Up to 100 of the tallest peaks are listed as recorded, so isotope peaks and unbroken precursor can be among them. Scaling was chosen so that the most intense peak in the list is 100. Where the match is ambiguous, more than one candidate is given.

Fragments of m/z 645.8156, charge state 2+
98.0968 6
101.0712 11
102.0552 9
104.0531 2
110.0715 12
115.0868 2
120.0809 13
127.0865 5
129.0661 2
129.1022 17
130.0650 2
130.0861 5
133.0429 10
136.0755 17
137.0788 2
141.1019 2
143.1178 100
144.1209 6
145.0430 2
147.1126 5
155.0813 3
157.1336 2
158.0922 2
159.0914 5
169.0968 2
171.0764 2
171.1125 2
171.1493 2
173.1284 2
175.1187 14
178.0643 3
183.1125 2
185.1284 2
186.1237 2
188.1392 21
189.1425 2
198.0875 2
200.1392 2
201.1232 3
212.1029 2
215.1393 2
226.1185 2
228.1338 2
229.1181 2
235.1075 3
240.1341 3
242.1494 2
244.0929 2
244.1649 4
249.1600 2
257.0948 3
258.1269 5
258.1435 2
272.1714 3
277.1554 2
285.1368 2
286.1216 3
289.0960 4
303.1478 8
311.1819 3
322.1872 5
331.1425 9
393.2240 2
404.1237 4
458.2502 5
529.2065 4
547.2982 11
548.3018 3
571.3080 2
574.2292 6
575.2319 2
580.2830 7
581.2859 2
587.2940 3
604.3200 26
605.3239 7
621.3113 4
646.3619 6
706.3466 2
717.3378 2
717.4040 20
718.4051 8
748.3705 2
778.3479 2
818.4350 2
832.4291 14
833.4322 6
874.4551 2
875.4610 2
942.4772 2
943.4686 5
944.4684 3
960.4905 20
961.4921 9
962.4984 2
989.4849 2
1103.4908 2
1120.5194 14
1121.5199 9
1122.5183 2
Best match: (cam)-LC(cam)QDLGPGAFR, 85%; alternatively something else, 15%
PTMs: carbamidomethylation on the N-terminus and carbamidomethylation on C2
Formula: C55H87N17O17S
Monoisotopic mass: 1289.6187 Da
Precursor mass error: -1.6 ppm
Matched intensity: 64%
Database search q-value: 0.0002
From protein: Alpha-2-antiplasmin (SERPINF2, P08697)
Species: Homo sapiens
Precursor neutral mass: 1289.617 Da
Fragment annotation:
Q immonium	101.0712
F immonium	120.0809
int(GP-CO)	127.0865
int(GA)	129.0661
C(cam) immonium	133.0429
a1	143.1178
a1 iso1	144.1209
int(GP)	155.0813
y1-NH3	158.0922
b1	171.1125
y1	175.1187
int(DL-CO)	201.1232
int(GPG)	212.1029
int(PGA)	226.1185
int(DL)	229.1181
int(QD)	244.0929
int(C(cam)Q)	289.0960
a2	303.1478
y2	322.1872
b2	331.1425
y3	393.2240
int(C(cam)QD)	404.1237
y5	547.2982
y5 iso1	548.3018
b4	574.2292
b4 iso1	575.2319
y6-NH3	587.2940
y6	604.3200
y6 iso1	605.3239
y7	717.4040
y7 iso1	718.4051
y8	832.4291
y8 iso1	833.4322
y9-H2O	942.4772
y9-NH3	943.4686
y9-NH3 iso1	944.4684
y9	960.4905
y9 iso1	961.4921
y9 iso2	962.4984
y10-NH3	1103.4908
y10	1120.5194
y10 iso1	1121.5199
y10 iso2	1122.5183

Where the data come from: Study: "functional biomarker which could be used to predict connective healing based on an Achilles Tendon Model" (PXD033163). Sample from Homo sapiens. Recorded for this sample: material: Achilles tendon biopsy; clinical group: acute Achilles tendon rupture; method: C18 nanoLC, Q Exactive HF, data-dependent HCD. Protease for the digest: trypsin. Fragmentation: HCD.